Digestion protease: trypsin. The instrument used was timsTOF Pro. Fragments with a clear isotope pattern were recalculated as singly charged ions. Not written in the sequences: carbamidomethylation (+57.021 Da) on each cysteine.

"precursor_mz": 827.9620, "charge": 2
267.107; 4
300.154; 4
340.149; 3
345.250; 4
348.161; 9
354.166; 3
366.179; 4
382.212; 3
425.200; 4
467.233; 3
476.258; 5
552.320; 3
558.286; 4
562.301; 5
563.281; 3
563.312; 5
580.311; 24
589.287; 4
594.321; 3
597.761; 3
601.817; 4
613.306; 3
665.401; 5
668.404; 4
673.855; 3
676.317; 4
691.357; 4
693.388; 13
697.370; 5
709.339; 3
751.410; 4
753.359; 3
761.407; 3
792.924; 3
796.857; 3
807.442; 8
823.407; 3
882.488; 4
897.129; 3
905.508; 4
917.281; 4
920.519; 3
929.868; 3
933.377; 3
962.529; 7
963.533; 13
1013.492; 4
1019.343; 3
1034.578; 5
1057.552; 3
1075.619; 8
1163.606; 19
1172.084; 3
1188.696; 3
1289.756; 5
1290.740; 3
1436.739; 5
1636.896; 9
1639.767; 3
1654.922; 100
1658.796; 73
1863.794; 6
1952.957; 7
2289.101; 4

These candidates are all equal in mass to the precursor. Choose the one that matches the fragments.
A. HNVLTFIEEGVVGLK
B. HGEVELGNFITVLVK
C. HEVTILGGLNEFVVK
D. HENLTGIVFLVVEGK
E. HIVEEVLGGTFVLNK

C, namely HEVTILGGLNEFVVK.

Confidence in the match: secure, 99%
Interpreted peaks:
m/z 267.107: b2
m/z 345.250: y3
m/z 348.161: b3-H2O
m/z 366.179: b3
m/z 467.233: b4
m/z 562.301: b5-H2O
m/z 580.311: b5
m/z 665.401: a6
m/z 693.388: b6
m/z 807.442: b8
m/z 905.508: y8
m/z 920.519: b9
m/z 962.529: y9
m/z 1034.578: b10
m/z 1075.619: y10
m/z 1163.606: b11
m/z 1188.696: y11
m/z 1289.756: y12
m/z 1654.922: precursor